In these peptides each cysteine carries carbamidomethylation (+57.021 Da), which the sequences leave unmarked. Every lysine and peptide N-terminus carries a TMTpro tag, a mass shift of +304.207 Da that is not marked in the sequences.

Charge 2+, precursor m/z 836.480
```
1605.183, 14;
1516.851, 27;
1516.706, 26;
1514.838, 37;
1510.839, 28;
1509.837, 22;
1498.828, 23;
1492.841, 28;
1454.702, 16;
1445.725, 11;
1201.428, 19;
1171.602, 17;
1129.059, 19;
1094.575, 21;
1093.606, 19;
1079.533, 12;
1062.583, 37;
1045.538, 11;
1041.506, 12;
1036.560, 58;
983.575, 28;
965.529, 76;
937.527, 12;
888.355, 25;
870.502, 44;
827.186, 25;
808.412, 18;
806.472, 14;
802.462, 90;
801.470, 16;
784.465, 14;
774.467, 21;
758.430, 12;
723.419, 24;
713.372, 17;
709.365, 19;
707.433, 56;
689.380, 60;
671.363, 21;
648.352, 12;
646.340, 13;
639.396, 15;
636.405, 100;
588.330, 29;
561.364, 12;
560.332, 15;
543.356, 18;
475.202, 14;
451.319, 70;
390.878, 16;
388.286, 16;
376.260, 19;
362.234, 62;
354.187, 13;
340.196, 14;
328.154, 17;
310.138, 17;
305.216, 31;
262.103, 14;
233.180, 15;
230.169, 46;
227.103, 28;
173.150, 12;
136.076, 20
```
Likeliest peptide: GPETLYAGQK
Match probability: 0.99
Modifications: only the fixed ones | Monoisotopic mass: 1670.9489 Da | Cleavages seen: 8 of 9 | Protein match: Neurexin-3 (NRXN3, Q9Y4C0) | Protein's organism: Homo sapiens | Residues the ladder does not order: P2-E3
Peak labels: 451.319 = y1 | 636.405 = y3 | 707.433 = y4 | 870.502 = y5 | 983.575 = y6 | 362.234 = b1 | 588.330 = b3 | 689.380 = b4 | 802.462 = b5 | 965.529 = b6 | 1036.560 = b7 | 1093.606 = b8 | 561.364 = y2-H2O | 671.363 = b4-H2O | 784.465 = b5-H2O | 560.332 = a3 | 774.467 = a5 | 937.527 = a6 | 227.103 = internal PE | 136.076 = immonium Y | 305.216 = whole tag

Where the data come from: Taxonomy: Homo sapiens. The sample: run type: fraction series; material: spinal cord tissue; extract: high-pH reversed-phase peptide fraction; fraction: 87. For digestion, trypsin was used. Spectra from Orbitrap Astral, fragmentation method HCD.